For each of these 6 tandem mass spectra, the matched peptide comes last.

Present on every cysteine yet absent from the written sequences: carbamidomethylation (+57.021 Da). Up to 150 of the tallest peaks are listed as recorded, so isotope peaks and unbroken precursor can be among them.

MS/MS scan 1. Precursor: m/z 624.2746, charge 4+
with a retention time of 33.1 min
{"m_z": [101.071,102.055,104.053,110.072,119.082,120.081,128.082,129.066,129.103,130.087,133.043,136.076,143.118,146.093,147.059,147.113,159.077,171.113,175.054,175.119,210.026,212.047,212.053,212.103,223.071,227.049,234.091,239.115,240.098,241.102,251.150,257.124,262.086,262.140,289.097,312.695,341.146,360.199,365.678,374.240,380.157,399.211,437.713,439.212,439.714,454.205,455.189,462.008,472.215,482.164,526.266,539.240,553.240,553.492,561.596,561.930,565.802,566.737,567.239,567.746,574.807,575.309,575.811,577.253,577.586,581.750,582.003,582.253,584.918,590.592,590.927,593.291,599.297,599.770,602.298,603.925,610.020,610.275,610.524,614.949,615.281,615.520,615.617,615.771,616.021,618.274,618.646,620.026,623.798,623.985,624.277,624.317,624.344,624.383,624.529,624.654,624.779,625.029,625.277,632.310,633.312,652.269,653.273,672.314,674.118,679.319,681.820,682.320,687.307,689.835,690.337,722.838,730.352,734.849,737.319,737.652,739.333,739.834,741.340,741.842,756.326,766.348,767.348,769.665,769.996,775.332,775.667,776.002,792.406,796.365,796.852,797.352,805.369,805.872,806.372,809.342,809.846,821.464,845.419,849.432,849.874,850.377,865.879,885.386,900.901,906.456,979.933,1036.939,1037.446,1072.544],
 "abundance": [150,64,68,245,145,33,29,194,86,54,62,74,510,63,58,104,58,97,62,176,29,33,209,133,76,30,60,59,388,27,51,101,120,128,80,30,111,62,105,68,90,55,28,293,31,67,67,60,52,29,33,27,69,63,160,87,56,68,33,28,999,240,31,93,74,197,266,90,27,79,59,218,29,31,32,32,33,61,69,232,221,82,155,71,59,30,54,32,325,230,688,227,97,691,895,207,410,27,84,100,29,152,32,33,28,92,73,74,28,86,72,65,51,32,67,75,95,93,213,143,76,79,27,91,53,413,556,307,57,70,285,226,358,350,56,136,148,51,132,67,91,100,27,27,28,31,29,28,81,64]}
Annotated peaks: y1 +R = 175.119; y3 +SH = 399.211; y5 +GH = 593.291; y6 +H = 730.352; y6++ = 365.678; y7++ +F = 439.212; y11++ = 681.820; y12++ +D = 739.333; y13++ +D = 796.852; y14+++ +H = 577.253; y15+++ +L = 614.949; y17++ +DD = 1036.939; y18+++ +H = 737.319; y19+++ +G = 756.326; y20+++ +G = 775.332; y20++++ = 581.750; y21++++ +L = 610.020; b2 +GL = 171.113; b7 = 652.269; b11++ = 566.737; b13++ +LQ = 687.307; b15++ +ED = 809.342; a2 = 143.118; precursor-NH3++++ = 620.026; precursor++++ = 624.277; imm(Q) = 101.071; imm(E) = 102.055; imm(H) = 110.072; imm(F) = 120.081; y7++ isotope = 439.714; b11++ isotope = 567.239; b11++ 2nd isotope = 567.746; y14+++ isotope = 577.586; y20++++ isotope = 582.003; y20++++ 2nd isotope = 582.253; y21++++ isotope = 610.275; y21++++ 2nd isotope = 610.524; y15+++ isotope = 615.281; y15+++ 2nd isotope = 615.617; b7 isotope = 653.273; y11++ isotope = 682.320; y18+++ isotope = 737.652; y12++ isotope = 739.834; y20+++ isotope = 775.667; y20+++ 2nd isotope = 776.002; y13++ isotope = 797.352; b15++ isotope = 809.846
First choice: GLGGHDDLHDDLQEDFHGHSHR - confident
Backbone bonds with an ion: 16 of 21

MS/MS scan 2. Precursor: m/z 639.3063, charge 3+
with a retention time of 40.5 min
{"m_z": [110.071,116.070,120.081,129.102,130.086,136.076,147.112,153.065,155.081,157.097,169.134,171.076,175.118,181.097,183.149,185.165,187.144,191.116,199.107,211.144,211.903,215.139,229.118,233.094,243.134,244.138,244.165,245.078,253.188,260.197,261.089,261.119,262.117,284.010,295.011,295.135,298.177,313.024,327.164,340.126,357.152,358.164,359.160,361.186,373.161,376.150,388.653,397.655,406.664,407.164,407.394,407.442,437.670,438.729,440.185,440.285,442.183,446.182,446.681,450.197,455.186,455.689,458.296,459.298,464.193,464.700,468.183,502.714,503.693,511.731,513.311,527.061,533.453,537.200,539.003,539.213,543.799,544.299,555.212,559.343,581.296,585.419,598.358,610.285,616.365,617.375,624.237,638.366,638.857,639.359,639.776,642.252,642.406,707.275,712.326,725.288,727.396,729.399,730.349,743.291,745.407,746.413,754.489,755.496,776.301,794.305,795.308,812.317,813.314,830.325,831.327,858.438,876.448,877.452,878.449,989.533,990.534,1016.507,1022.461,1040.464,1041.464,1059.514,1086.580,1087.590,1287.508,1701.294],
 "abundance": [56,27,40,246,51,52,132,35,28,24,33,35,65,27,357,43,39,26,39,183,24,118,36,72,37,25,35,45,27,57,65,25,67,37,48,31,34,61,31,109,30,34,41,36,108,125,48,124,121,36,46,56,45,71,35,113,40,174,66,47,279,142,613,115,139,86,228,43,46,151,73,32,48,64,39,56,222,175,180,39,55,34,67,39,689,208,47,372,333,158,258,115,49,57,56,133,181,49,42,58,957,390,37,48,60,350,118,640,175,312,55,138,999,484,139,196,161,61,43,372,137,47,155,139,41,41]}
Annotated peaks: y1 +K = 147.112; y2 +I = 260.197; y4 +PT = 458.296; y5 +T = 559.343; y6 +G = 616.365; y7 +E = 745.407; y8 +M = 876.448; y8++ = 438.729; y9 +L = 989.533; y10 +P = 1086.580; y10++ = 543.799; b3 +SDH = 340.126; b4 +Q = 468.183; b5 +S = 555.212; b6 +S = 642.252; b7 +T = 743.291; b8 +S = 830.325; b9++ +P = 464.193; b10 +L = 1040.464; y1-H2O = 129.102; y1-NH3 = 130.086; y4-H2O = 440.285; y6-H2O = 598.358; y7-H2O = 727.396; y8-H2O = 858.438; b5-H2O = 537.200; b6-H2O = 624.237; b7-H2O = 725.288; b8-H2O = 812.317; b8-H2O++ = 406.664; b9-H2O++ = 455.186; b10-H2O = 1022.461; b10-H2O++ = 511.731; a4 = 440.185; internal TP-H2O = 181.097; internal PL-CO = 183.149; internal TI-CO = 187.144; internal TP = 199.107; internal PL = 211.144; internal TI = 215.139; internal ME-CO = 233.094; internal ME = 261.089; internal SPL = 298.177; imm(H) = 110.071; b8-H2O++ isotope = 407.164; b9-H2O++ isotope = 455.689; y4 isotope = 459.298; y10++ isotope = 544.299; y7 isotope = 746.413; b8-H2O isotope = 813.314; b8 isotope = 831.327; y8 isotope = 877.452; y8 2nd isotope = 878.449; y9 isotope = 990.534; b10 isotope = 1041.464; y10 isotope = 1087.590
First choice: SDHQSSTSPLMEGTPTIK - confident
Backbone bonds with an ion: 14 of 17

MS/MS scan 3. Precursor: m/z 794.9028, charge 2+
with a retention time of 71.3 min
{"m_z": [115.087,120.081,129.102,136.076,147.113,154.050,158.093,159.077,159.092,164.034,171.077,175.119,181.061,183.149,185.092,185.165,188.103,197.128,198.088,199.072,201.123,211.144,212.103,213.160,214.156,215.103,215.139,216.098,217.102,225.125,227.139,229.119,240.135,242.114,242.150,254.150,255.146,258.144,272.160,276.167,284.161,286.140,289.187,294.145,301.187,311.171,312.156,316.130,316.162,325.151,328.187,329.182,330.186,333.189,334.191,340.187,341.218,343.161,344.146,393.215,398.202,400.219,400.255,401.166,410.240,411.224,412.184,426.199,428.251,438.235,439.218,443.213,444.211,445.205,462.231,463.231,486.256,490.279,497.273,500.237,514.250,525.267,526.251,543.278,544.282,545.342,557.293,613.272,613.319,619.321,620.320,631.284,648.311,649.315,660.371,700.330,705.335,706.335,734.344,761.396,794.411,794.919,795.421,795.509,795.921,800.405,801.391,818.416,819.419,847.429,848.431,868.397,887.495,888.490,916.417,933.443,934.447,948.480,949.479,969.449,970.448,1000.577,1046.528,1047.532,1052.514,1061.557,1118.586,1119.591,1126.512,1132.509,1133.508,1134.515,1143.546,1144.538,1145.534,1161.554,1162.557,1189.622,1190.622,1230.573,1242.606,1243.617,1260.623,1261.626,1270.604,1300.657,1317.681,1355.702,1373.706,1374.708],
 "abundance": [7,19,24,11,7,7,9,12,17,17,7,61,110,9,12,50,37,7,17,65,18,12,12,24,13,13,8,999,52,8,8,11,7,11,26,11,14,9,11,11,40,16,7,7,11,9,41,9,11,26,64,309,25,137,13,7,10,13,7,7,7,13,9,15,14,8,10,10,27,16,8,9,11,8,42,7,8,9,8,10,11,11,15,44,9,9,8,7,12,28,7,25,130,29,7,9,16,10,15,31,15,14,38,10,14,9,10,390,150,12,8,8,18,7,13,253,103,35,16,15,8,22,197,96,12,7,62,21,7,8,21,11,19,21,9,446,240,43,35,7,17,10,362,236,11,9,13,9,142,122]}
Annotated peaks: y1 +R = 175.119; y2 +T = 276.167; y3 +G = 333.189; y4 +E = 462.231; y5 +W = 648.311; y6 +I = 761.396; y7 +G = 818.416; y8 +D = 933.443; y9 +I = 1046.528; y10 +D = 1161.554; y11 +V = 1260.623; y12 +I = 1373.706; b2 +SQ = 216.098; b3 +I = 329.182; b4 +V = 428.251; b5 +D = 543.278; y1-NH3 = 158.093; y3-NH3 = 316.162; y4-NH3 = 445.205; y5-NH3 = 631.284; y7-H2O = 800.405; y7-NH3 = 801.391; y8-NH3 = 916.417; y10-H2O = 1143.546; y10-NH3 = 1144.538; y11-H2O = 1242.606; y12-H2O = 1355.702; b2-H2O = 198.088; b2-NH3 = 199.072; b3-H2O = 311.171; b3-NH3 = 312.156; b4-H2O = 410.240; b4-NH3 = 411.224; b5-H2O = 525.267; b5-NH3 = 526.251; a2 = 188.103; a3 = 301.187; a4 = 400.255; internal GT = 159.077; internal IV-CO = 185.165; internal DI-CO = 201.123; internal IV = 213.160; internal QI-CO = 214.156; internal VD = 215.103; internal DI = 229.119; internal QI = 242.150; internal IDG = 286.140; internal WE = 316.130; internal IVD = 328.187; internal QIV = 341.218; internal DID = 344.146; internal DIDG = 401.166; internal VDID = 443.213; imm(W) = 159.092; b2 isotope = 217.102; b3 isotope = 330.186; y3 isotope = 334.191; y4 isotope = 463.231; b5 isotope = 544.282; y5 isotope = 649.315; y7 isotope = 819.419; y8 isotope = 934.447; y9 isotope = 1047.532; y10-NH3 isotope = 1145.534; y10 isotope = 1162.557; y11-H2O isotope = 1243.617; y11 isotope = 1261.626; y12 isotope = 1374.708
First choice: SQIVDIDGIWEGTR - confident
Backbone bonds with an ion: 12 of 13

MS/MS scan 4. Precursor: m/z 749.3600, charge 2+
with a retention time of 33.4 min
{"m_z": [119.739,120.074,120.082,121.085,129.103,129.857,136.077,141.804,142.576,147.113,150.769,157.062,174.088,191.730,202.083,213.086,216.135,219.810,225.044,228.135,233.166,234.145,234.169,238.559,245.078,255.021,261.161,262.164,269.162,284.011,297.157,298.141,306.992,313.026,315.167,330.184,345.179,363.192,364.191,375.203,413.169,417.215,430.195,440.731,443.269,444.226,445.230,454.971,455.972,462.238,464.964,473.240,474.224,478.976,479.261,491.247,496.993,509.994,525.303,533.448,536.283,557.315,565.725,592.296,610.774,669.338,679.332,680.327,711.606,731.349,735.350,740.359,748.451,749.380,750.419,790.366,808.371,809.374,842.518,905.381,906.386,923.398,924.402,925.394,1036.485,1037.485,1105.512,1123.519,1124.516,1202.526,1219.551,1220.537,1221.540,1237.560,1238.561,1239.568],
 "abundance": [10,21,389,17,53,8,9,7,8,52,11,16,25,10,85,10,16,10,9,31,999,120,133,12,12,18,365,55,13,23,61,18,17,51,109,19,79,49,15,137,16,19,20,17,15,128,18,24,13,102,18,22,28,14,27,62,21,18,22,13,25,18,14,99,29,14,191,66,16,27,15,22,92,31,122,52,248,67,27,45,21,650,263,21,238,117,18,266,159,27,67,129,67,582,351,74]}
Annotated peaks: y1 +K = 147.113; y2 +S = 234.145; y3 +E = 363.192; y4 +Q = 491.247; y5 +T = 592.296; y6 +S = 679.332; y7 +E = 808.371; y8 +D = 923.398; y9 +L = 1036.485; y10 +S = 1123.519; y11 +N = 1237.560; b2 +FI = 261.161; b3 +N = 375.203; b4 +S = 462.238; y1-H2O = 129.103; y2-H2O = 216.135; y3-H2O = 345.179; y4-H2O = 473.240; y4-NH3 = 474.224; y7-H2O = 790.366; y8-H2O = 905.381; y10-H2O = 1105.512; y11-H2O = 1219.551; y11-NH3 = 1220.537; y11-NH3++ = 610.774; b4-H2O = 444.226; b5-H2O = 557.315; a2 = 233.166; precursor-H2O++ = 740.359; internal NS-CO = 174.088; internal NS = 202.083; internal IN = 228.135; internal DE = 245.078; internal INS-H2O = 297.157; internal INS = 315.167; internal NSLD = 430.195; imm(F) = 120.082; imm(F) isotope = 121.085; a2 isotope = 234.169; b2 isotope = 262.164; y3 isotope = 364.191; b4-H2O isotope = 445.230; y7 isotope = 809.374; y8-H2O isotope = 906.386; y8 isotope = 924.402; y9 isotope = 1037.485; y10 isotope = 1124.516; y11-NH3 isotope = 1221.540; y11 isotope = 1238.561; y11 2nd isotope = 1239.568
First choice: FINSLDESTQESK - confident
Backbone bonds with an ion: 11 of 12

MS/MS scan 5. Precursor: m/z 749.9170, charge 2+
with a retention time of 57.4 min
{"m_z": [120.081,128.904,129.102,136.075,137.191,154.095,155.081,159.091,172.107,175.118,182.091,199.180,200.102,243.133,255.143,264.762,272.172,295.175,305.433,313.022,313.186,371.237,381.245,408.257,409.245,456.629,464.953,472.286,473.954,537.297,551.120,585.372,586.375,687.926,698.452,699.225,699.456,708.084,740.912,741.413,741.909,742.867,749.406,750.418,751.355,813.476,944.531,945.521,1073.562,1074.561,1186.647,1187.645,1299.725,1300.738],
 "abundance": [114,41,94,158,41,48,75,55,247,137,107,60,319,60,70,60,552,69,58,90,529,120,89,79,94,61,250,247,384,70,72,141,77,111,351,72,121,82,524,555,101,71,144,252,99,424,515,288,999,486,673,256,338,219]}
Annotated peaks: y1 +R = 175.118; y2 +P = 272.172; y3 +V = 371.237; y4 +T = 472.286; y5 +L = 585.372; y6 +L = 698.452; y7 +D = 813.476; y8 +M = 944.531; y9 +E = 1073.562; y10 +L = 1186.647; y11 +L = 1299.725; b2 +QA = 200.102; b3 +L = 313.186; y2-NH3 = 255.143; b2-H2O = 182.091; b3-H2O = 295.175; b4-H2O = 408.257; b4-NH3 = 409.245; b5-H2O = 537.297; a2 = 172.107; precursor-H2O++ = 740.912; precursor-NH3++ = 741.413; internal LE = 243.133; y5 isotope = 586.375; y6 isotope = 699.456; precursor-NH3++ isotope = 741.909; y9 isotope = 1074.561; y10 isotope = 1187.645; y11 isotope = 1300.738
First choice: QALLEMDLLTVPR - confident
Backbone bonds with an ion: 11 of 12

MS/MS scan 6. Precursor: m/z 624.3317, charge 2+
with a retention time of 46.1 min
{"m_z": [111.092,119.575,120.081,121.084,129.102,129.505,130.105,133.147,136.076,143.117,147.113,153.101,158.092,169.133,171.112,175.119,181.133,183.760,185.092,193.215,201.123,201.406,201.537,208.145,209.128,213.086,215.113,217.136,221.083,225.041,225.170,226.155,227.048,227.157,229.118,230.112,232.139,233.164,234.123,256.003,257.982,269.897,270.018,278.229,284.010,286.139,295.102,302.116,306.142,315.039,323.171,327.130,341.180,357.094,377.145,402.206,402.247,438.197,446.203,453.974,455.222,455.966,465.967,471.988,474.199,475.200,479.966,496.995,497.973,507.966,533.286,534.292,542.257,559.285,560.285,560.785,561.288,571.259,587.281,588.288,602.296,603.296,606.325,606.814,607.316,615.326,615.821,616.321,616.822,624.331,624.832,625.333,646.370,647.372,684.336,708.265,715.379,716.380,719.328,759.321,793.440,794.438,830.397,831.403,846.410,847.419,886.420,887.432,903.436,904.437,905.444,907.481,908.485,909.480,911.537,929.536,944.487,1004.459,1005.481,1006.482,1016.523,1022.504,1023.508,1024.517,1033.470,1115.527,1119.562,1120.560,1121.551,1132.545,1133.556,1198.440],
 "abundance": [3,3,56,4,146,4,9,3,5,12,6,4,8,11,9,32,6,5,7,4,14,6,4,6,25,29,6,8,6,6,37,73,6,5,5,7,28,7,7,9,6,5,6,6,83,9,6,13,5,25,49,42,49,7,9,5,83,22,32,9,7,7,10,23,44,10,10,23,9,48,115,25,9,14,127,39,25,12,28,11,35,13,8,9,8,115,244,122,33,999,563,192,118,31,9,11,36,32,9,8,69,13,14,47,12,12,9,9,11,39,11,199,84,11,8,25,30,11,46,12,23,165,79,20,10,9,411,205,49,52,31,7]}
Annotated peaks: y1 +R = 175.119; y2 +G = 232.139; y4 +GI = 402.247; y5 +M = 533.286; y6 +L = 646.370; y7 +F = 793.440; y8 +N = 907.481; y9 +D = 1022.504; y10 +P = 1119.562; y10++ = 560.285; b2 +KP = 226.155; b3 +D = 341.180; b4 +N = 455.222; b5 +F = 602.296; b6 +L = 715.379; b7 +M = 846.410; b8 +G = 903.436; b9 +I = 1016.523; y1-NH3 = 158.092; y2-NH3 = 215.113; y9-NH3 = 1005.481; b2-H2O = 208.145; b2-NH3 = 209.128; b3-H2O = 323.171; b4-NH3 = 438.197; b8-NH3 = 886.420; precursor-H2O++ = 615.326; precursor-NH3++ = 615.821; precursor++ = 624.331; internal GI-CO = 143.117; internal GI = 171.112; internal PD-CO = 185.092; internal PD = 213.086; internal PDN = 327.130; internal DNF = 377.145; internal PDNF = 474.199; internal PDNFL = 587.281; imm(F) = 120.081; imm(F) isotope = 121.084; b2 isotope = 227.157; internal PDNF isotope = 475.200; y5 isotope = 534.292; y10++ isotope = 560.785; y10++ 2nd isotope = 561.288; internal PDNFL isotope = 588.288; b5 isotope = 603.296; precursor-NH3++ isotope = 616.321; precursor-NH3++ 2nd isotope = 616.822; precursor++ isotope = 624.832; precursor++ 2nd isotope = 625.333; y6 isotope = 647.372; b6 isotope = 716.380; y7 isotope = 794.438; b7 isotope = 847.419; y8 isotope = 908.485; y8 2nd isotope = 909.480; y9-NH3 isotope = 1006.482; y9 isotope = 1023.508; y9 2nd isotope = 1024.517; y10 isotope = 1120.560
First choice: KPDNFLMGIGR - confident
Backbone bonds with an ion: 10 of 10

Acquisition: organism=Homo sapiens. Fragmentation = HCD.